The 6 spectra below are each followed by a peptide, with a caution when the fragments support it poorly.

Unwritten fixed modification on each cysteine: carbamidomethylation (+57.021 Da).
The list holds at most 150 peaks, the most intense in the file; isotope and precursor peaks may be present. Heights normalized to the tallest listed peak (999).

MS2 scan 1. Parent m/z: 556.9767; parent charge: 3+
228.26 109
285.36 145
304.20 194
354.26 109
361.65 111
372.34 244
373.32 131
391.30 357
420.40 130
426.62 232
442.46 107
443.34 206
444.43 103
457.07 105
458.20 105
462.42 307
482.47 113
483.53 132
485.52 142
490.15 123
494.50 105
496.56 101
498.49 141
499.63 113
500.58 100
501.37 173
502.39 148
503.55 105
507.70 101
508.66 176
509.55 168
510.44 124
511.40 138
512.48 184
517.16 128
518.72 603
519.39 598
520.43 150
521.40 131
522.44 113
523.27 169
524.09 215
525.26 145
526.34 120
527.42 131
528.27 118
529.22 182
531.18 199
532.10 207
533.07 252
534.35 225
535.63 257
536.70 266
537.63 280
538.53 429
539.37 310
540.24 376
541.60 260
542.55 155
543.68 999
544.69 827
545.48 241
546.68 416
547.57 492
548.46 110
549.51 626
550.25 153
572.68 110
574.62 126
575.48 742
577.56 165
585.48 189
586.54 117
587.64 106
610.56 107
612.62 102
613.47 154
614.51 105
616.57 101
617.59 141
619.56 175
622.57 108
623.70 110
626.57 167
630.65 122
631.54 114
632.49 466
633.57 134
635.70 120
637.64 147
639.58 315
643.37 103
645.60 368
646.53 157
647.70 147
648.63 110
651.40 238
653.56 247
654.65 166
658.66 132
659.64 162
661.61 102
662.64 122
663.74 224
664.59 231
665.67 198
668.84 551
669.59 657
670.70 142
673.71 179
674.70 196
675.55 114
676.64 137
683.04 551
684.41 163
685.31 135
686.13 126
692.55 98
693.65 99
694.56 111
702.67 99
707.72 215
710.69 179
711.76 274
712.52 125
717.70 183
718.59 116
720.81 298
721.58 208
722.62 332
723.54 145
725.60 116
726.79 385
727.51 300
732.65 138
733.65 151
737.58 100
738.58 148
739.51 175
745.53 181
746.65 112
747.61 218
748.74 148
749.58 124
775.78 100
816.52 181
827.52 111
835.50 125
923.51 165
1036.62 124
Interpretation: LNAGSPGAALALLQSER isolated at M+1, probability 0.90
PTMs: none
Neutral mass: 1667.908 Da (M+1 peak)
Fragment matches: 304.20 -> y2 | 391.30 -> y3 | 519.39 -> y4 | 632.49 -> y5 | 745.53 -> y6 | 816.52 -> y7 | 613.47 -> y12(2+) | 228.26 -> b2 | 443.34 -> b5 | 739.51 -> b9 | 462.42 -> b11(2+) | 1036.62 -> b12 | 518.72 -> b12(2+) | 575.48 -> b13(2+) | 639.58 -> b14(2+) | 683.04 -> b15(2+) | 520.43 -> y4 M+1 | 633.57 -> y5 M+1 | 746.65 -> y6 M+1

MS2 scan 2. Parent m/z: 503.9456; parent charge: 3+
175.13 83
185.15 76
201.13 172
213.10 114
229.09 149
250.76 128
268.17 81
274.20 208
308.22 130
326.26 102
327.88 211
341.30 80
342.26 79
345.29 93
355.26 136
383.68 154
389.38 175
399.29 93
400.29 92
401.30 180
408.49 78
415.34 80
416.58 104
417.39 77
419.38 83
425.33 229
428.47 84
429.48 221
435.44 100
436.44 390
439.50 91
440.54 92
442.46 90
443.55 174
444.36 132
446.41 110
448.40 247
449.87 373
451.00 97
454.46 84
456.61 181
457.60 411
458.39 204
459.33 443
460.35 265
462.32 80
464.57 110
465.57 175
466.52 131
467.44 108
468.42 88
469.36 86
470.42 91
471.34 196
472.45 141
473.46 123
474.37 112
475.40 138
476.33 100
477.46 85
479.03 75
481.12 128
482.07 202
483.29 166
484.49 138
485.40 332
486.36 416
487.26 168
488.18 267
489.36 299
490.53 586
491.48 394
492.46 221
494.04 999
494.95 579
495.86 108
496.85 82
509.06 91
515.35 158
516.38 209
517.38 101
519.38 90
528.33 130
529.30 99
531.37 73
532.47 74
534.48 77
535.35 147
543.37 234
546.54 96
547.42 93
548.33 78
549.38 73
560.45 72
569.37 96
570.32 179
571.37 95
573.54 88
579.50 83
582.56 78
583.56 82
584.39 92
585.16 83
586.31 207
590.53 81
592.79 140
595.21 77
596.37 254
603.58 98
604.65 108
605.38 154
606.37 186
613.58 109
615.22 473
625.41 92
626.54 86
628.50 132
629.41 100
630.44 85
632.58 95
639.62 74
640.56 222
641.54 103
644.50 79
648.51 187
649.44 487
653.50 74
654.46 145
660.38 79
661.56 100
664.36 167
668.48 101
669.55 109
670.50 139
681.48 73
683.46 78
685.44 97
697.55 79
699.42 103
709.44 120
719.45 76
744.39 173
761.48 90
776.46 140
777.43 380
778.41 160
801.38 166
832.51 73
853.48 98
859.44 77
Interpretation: VILVGNLGQ(deam)DPEVR, probability 0.90; else VIIVGNLGQ(deam)DPEVR, probability 0.05
Leucine and isoleucine cannot be told apart here.
PTMs: deamidation on Q9
Neutral mass: 1508.815 Da
Fragment matches (best match): 175.13 -> y1 | 274.20 -> y2 | 615.22 -> y5 | 744.39 -> y6 | 801.38 -> y7 | 401.30 -> y7(2+) | 457.60 -> y8(2+) | 543.37 -> y10(2+) | 649.44 -> y12(2+) | 213.10 -> b2 | 326.26 -> b3 | 425.33 -> b4 | 596.37 -> b6 | 709.44 -> b7 | 185.15 -> a2

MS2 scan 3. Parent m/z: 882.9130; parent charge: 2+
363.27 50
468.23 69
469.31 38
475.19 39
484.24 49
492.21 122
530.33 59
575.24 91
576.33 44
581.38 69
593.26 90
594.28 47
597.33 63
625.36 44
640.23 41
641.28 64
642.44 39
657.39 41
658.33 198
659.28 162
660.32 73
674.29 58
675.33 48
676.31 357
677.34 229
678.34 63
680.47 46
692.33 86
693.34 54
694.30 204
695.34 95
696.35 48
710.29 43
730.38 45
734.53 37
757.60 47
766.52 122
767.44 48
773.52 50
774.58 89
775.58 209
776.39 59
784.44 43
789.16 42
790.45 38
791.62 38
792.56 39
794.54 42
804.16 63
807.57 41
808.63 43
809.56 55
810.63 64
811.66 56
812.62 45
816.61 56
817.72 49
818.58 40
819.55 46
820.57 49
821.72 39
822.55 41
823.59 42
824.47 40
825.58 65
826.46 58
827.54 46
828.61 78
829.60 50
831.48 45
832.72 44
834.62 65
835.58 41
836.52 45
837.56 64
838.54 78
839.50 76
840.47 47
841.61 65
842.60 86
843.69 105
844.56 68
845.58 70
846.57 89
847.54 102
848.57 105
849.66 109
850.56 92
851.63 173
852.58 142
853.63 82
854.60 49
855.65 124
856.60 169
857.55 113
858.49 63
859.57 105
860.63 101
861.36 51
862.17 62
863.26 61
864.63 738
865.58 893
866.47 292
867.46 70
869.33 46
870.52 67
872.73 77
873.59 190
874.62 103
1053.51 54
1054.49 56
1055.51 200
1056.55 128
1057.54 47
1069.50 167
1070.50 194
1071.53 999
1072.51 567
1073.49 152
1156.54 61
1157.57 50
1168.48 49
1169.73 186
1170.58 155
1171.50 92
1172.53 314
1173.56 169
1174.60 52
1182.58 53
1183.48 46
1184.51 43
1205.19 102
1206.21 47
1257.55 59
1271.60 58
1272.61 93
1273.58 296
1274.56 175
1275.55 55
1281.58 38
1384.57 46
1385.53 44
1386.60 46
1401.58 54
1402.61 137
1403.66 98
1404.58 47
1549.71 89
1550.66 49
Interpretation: no peptide assigned
Neutral mass: 1763.811 Da

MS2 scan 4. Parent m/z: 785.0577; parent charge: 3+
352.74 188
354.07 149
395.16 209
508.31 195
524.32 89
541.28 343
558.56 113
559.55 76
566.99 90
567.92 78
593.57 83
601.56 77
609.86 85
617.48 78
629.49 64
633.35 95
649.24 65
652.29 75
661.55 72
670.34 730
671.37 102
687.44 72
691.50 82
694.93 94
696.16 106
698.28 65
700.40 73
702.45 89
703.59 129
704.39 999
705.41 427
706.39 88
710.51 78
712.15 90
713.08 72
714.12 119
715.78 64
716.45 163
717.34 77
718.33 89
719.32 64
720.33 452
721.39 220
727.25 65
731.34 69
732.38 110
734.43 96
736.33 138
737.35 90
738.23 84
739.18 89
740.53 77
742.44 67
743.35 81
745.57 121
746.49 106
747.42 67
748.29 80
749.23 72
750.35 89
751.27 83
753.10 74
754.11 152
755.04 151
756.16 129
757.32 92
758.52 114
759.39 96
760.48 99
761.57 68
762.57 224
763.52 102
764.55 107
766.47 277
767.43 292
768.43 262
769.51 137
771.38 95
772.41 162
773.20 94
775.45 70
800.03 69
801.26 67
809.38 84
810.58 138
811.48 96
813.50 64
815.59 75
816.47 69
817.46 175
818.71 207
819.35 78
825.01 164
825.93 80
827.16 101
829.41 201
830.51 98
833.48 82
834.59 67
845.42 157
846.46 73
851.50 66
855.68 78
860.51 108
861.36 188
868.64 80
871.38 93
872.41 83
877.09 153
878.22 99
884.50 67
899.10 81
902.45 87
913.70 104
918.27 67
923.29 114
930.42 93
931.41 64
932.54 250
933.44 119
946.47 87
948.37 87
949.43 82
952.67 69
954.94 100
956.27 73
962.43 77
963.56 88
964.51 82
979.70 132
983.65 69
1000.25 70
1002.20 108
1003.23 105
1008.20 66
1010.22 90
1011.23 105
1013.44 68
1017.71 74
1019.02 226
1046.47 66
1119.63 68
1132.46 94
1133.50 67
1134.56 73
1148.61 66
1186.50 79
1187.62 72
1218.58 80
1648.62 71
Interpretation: WEPGFMITGQAW(ox)DLPVLGYR isolated at M+1, probability 0.60; else WEP(ox)GFMITGQAWDLPVLGYR isolated at M+1, probability 0.20
The doubt is over which residue is modified.
Neutral mass: 2352.151 Da (M+1 peak)
Fragment matches (best match): 395.16 -> y3 | 508.31 -> y4 | 704.39 -> y6 | 817.46 -> y7 | 932.54 -> y8 | 1134.56 -> y9 | 868.64 -> y15(2+) | 1019.02 -> y18(2+) | 748.29 -> b6 | 861.36 -> b7 | 962.43 -> b8 | 1218.58 -> b11 | 609.86 -> b11(2+) | 1648.62 -> b14 | 825.01 -> b14(2+) | 979.70 -> b17(2+) | 720.33 -> a6 | 705.41 -> y6 M+1 | 933.44 -> y8 M+1

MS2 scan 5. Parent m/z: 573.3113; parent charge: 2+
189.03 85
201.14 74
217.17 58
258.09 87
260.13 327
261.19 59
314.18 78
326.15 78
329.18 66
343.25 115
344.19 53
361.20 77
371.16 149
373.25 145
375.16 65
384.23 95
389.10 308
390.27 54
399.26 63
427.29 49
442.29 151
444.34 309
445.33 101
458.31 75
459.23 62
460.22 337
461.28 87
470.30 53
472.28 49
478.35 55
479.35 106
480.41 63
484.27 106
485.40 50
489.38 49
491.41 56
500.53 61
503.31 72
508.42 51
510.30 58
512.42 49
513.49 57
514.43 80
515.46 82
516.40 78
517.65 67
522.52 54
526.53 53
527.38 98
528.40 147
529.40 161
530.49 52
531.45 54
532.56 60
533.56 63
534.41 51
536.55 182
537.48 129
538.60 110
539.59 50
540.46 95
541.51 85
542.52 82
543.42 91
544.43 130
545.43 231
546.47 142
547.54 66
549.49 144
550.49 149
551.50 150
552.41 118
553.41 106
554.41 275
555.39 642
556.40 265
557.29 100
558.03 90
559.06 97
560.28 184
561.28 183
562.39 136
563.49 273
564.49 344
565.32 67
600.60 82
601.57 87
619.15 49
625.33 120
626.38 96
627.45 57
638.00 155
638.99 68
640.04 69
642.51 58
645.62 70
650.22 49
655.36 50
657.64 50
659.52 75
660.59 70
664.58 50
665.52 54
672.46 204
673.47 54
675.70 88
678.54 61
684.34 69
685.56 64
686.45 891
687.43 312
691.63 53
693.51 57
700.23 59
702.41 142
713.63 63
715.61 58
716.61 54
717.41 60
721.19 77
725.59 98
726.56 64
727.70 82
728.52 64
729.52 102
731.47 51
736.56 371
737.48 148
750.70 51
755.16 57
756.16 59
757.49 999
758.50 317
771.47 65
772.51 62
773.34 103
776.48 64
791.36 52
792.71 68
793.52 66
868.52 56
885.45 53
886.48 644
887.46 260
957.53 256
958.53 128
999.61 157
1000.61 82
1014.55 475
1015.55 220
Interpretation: MGAEAIQ(deam)ALLK, probability 0.75
Neutral mass: 1144.608 Da
Fragment matches: 373.25 -> y3 | 444.34 -> y4 | 686.45 -> y6 | 757.49 -> y7 | 886.48 -> y8 | 957.53 -> y9 | 479.35 -> y9(2+) | 1014.55 -> y10 | 189.03 -> b2 | 389.10 -> b4 | 460.22 -> b5 | 702.41 -> b7 | 773.34 -> b8 | 999.61 -> b10 | 427.29 -> y4-NH3 | 371.16 -> b4-H2O | 684.34 -> b7-H2O | 361.20 -> a4 | 260.13 -> b3 or y2 | 564.49 -> p-H2O(2+) | 390.27 -> b4 M+1 | 445.33 -> y4 M+1 | 461.28 -> b5 M+1 | 687.43 -> y6 M+1 | 758.50 -> y7 M+1 | 887.46 -> y8 M+1 | 958.53 -> y9 M+1 | 1000.61 -> b10 M+1 | 1015.55 -> y10 M+1

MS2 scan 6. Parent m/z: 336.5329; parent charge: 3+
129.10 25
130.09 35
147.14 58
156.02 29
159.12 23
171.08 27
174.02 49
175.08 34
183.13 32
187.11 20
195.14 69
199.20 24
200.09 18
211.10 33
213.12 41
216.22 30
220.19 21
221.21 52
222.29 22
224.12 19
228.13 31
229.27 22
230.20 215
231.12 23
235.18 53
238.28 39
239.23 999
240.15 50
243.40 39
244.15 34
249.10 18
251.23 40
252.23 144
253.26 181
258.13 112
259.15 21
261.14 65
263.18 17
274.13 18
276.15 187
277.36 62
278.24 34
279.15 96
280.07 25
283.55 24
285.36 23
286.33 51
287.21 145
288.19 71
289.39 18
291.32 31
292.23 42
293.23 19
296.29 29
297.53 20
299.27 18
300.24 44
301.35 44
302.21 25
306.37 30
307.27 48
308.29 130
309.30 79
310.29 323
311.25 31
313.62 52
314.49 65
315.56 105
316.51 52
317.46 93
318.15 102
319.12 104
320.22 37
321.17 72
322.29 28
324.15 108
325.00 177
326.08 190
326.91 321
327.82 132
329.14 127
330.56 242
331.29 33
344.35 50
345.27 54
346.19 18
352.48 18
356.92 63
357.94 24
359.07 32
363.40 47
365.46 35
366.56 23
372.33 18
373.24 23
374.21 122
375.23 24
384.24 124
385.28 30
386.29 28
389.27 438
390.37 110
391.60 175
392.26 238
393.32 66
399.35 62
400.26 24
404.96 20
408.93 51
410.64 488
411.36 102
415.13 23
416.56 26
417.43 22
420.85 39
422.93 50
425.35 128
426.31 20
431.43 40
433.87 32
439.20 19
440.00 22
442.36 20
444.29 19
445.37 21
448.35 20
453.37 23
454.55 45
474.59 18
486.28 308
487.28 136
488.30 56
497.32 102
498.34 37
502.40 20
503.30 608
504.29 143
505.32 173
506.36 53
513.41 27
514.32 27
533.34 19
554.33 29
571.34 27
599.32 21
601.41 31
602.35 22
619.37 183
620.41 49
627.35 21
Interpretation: (ac)-VHIINLEK, probability 0.85
PTMs: acetylation on the N-terminus
Neutral mass: 1006.577 Da
Fragment matches: 147.14 -> y1 | 276.15 -> y2 | 389.27 -> y3 | 503.30 -> y4 | 252.23 -> y4(2+) | 279.15 -> b2 | 392.26 -> b3 | 505.32 -> b4 | 253.26 -> b4(2+) | 619.37 -> b5 | 310.29 -> b5(2+) | 258.13 -> y2-H2O | 374.21 -> b3-H2O | 330.56 -> p-H2O(3+) | 375.23 -> b3-H2O M+1 | 390.37 -> y3 M+1 | 393.32 -> b3 M+1 | 504.29 -> y4 M+1 | 506.36 -> b4 M+1 | 620.41 -> b5 M+1

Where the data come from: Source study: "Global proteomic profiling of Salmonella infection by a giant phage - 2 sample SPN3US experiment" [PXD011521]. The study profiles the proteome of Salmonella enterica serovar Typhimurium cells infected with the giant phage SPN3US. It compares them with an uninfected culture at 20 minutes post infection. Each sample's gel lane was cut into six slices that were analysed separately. Cells pelleted and boiled in SDS buffer; SDS-PAGE with six gel slices per lane; TCEP reduction, iodoacetamide alkylation, trypsin digestion; label-free HPLC-ESI-MS/MS on an LTQ Orbitrap Velos Pro. The protease used was trypsin. Instrument used: LTQ Orbitrap Velos. Expect fragment mass errors of up to 0.5 m/z.